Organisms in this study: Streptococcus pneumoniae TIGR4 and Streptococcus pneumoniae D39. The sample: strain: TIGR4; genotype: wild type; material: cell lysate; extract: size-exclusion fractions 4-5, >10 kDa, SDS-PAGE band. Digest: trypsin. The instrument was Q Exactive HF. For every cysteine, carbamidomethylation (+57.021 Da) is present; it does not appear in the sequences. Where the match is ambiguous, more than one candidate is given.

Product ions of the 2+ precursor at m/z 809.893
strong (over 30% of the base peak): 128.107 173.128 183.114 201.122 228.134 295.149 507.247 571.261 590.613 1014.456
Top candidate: VTLNLTDQYYNM(+15.99)K
Conf.: low
Also possible: -
Fragment matches: 173.128: a2+; 183.114: b2-H2O+; 201.122: b2+; 228.134: internal LN; 571.261: y4+; 1014.456: y8-CH4SO+